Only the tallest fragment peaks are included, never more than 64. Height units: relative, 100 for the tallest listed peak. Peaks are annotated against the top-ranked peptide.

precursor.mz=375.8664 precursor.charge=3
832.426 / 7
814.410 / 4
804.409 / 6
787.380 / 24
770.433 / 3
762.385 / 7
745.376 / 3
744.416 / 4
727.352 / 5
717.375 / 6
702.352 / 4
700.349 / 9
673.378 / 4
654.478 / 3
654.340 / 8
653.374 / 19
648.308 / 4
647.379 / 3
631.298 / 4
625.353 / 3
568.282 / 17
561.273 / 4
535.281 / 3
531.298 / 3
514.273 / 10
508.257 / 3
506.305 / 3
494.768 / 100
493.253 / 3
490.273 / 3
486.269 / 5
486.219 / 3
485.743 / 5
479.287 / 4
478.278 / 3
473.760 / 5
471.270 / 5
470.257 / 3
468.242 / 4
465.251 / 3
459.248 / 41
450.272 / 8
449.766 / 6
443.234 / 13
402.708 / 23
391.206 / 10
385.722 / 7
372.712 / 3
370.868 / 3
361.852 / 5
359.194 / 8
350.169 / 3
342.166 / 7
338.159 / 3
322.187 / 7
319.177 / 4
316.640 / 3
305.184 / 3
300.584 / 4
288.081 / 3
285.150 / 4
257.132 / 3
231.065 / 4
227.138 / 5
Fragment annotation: y4 (531.298) | y5 +W (717.375) | y5^2+ (359.194) | y6 +S (804.409) | y6^2+ (402.708) | y7^2+ +I (459.248) | y8^2+ +A (494.768) | b3 +HAI (322.187) | y3-NH3 (443.234) | y4-NH3 (514.273) | y5-NH3 (700.349) | y6-NH3 (787.380) | b4-H2O (391.206)
Best hit: HAISWAERR
Estimated confidence: near certain
PTMs: none
Elemental formula: C49H76N18O13
Calculated mass: 1124.5839 Da
Bonds covered: 5 of 8
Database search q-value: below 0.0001
From protein: Small ribosomal subunit protein bS6 (rpsF, A0A444VSC3)
Residues: 96-104
Residues whose order the peaks leave open: A6-R9

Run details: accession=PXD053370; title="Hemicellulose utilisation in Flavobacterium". Species of origin: Flavobacterium sp. F52. Whole-cell proteomics of Flavobacterium strains grown on xyloglucan versus glucose as sole carbon source to identify the machinery for xyloglucan utilisation. Triplicate cultures were compared by label-free quantification, revealing an induced polysaccharide utilisation locus (XyGUL). Digestion was done with trypsin. Note that the instrument was Orbitrap Fusion.